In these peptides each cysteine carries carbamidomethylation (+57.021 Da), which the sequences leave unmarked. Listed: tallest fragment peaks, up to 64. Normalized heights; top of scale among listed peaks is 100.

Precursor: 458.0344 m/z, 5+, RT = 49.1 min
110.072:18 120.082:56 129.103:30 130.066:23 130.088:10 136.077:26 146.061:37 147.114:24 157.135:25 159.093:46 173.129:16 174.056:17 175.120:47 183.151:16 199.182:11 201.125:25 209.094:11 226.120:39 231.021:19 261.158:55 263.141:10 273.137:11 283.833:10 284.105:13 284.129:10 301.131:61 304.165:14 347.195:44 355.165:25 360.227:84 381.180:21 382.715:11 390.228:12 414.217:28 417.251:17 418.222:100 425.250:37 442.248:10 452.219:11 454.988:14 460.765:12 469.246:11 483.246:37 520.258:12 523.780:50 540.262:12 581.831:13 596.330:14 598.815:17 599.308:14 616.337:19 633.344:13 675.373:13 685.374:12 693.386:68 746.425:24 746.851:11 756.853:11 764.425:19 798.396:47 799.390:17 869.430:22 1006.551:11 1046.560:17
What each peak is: 175.120 y1 +R; 483.246 y4 +GHN; 596.330 y5 +I; 693.386 y6 +P; 347.195 y6(2+); 764.425 y7 +A; 382.715 y7(2+); 1006.551 y9 +EL; 616.337 y11(2+) +PQ; 418.222 b3 +RFN; 798.396 b7; 869.430 b8 +A; 390.228 a3; 284.129 int. PAD; 355.165 int. PQE; 381.180 int. PPAD; 452.219 int. PPADA; 110.072 imm(H); 120.082 imm(F); 159.093 imm(W)
Likeliest peptide: RFNPPADAWPQELAPIGHNR
Certainty: good
Monoisotopic mass: 2285.1454 Da
Cleavages seen: 10 of 19
From protein: L-dopachrome tautomerase (DCT, P40126)
Location: 409-428

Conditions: The analysed material came from Homo sapiens. Proteolysis: trypsin. Fragmentation = HCD.